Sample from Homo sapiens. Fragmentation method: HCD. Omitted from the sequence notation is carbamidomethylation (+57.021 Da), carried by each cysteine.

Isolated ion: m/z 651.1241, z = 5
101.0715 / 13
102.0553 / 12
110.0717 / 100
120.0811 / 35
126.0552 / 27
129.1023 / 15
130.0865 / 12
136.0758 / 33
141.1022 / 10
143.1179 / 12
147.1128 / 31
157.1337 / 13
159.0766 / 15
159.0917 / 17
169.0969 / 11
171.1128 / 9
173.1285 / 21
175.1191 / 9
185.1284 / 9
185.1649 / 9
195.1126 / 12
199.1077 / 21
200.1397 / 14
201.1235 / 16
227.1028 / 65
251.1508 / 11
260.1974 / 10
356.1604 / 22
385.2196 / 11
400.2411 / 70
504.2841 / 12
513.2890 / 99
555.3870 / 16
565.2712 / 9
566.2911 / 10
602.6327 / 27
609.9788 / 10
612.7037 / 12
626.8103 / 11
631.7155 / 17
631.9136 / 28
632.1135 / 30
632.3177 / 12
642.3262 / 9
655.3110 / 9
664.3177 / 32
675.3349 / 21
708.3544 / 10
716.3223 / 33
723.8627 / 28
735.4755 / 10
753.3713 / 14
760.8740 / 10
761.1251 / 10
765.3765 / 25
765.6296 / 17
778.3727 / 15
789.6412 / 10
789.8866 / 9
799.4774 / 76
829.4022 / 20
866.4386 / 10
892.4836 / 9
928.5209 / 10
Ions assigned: 147.1128 y(1) +K; 385.2196 y(3) +HT; 716.3223 y(6) +TDD; 829.4022 y(7) +I; 565.2712 y(9)++ +YH; 664.3177 y(11)++ +PT; 778.3727 y(13)++ +LD; 602.6327 y(15)+++ +LH; 753.3713 y(19)+++; 631.7155 y(27)^5; 195.1126 b(2) +PP; 566.2911 b(10)++; 723.8627 b(13)++ +VTD; 642.3262 b(17)+++; 129.1023 y(1)-H2O; 130.0865 y(1)-NH3; 655.3110 y(11)-H2O++; 101.0715 immonium Q; 110.0717 immonium H; 120.0811 immonium F; 136.0758 immonium Y; 159.0917 immonium W; 631.9136 y(27)^5 isotope; 632.1135 y(27)^5 2nd isotope; 632.3177 y(27)^5 3rd isotope
Peptide matches:
1. PPPAIGQFWHVTDLHLDPTYHITDDHTK (90%)
Elemental formula: C150H215N39O43; Calculated monoisotopic mass: 3250.5836 Da; Observed mass: 3250.584 Da